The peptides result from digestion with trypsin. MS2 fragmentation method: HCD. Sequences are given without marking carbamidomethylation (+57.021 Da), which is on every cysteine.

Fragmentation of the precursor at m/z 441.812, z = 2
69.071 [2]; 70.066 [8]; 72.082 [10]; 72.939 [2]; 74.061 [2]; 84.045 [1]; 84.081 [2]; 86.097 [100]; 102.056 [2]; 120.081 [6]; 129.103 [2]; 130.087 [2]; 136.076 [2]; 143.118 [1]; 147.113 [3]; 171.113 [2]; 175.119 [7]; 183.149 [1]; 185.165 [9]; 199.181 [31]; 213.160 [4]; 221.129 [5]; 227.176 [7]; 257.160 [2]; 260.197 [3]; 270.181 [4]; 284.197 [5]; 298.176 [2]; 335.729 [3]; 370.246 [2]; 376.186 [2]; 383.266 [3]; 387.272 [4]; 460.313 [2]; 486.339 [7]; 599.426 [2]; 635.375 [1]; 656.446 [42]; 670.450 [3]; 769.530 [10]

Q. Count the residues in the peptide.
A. 8 residues in total.

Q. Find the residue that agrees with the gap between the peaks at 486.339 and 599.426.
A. The two peaks differ by 113.087; this matches leucine or isoleucine (L/I), residue mass 113.084.

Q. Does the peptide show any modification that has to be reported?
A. No.

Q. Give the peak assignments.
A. 175.119 [y1 +R] | 387.272 [y3 +LV] | 486.339 [y4 +V] | 599.426 [y5 +L] | 656.446 [y6 +G] | 769.530 [y7 +L] | 227.176 [b2 +IL] | 284.197 [b3 +G] | 257.160 [y2-NH3] | 370.246 [y3-NH3] | 199.181 [a2] | 143.118 [LG-CO internal] | 171.113 [LG internal] | 185.165 [LV-CO internal] | 213.160 [LV internal] | 270.181 [GLV internal] | 383.266 [LGLV internal] | 72.082 [Imm-V] | 86.097 [Imm-L/I]

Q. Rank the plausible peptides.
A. ILGLVLVR
Confidence in the match: firm

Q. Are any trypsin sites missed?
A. No.

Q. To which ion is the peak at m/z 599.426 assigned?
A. You are looking at y5 at m/z 599.426, which corresponds to the last 5 residues (LVLVR), charge 1+.